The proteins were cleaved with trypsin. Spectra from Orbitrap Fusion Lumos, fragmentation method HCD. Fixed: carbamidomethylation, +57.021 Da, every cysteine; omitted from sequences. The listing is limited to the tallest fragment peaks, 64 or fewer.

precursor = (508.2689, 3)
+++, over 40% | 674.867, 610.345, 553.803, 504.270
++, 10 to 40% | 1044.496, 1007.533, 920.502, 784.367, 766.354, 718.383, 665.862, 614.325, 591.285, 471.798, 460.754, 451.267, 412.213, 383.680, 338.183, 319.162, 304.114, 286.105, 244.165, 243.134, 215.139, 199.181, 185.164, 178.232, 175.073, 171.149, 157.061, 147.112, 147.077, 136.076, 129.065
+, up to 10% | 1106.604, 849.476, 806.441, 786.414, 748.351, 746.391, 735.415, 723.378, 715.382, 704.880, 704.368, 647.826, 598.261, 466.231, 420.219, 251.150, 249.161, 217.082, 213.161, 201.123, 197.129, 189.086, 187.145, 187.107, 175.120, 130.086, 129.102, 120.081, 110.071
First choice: SSELVSANRLFGDK
How sure: 0.99
Molecular formula: C65H107N19O23
Explained intensity: 60%
Bonds covered: 10 of 13
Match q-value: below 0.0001
Residues the ladder does not order: A7-N8, R9-L10, G12-D13
Interpreted peaks:
553.803: y10(2+)
504.270: y9(2+)
610.345: y11(2+)
674.867: y12(2+)
1007.533: y9
286.105: b3-18
147.077: a2
175.073: b2
665.862: y12-18(2+)
304.114: b3
185.164: LV-28 internal
718.383: y13(2+)
319.162: y3
147.112: y1
157.061: b2-18
243.134: EL internal
920.502: y8
460.754: y8(2+)
215.139: EL-28 internal
129.102: y1-18
1106.604: y10
187.107: VS internal
120.081: immonium F
213.161: LV internal
217.082: SE internal
466.231: y4
189.086: SE-28 internal
735.415: y6
130.086: y1-17
Likely co-fragmented peptide: LLLHEEATYIYR/3 at m/z 507.61, with y1 175.120, y2 338.183, y3 451.267, y5 715.382, y6 786.414, b7 806.441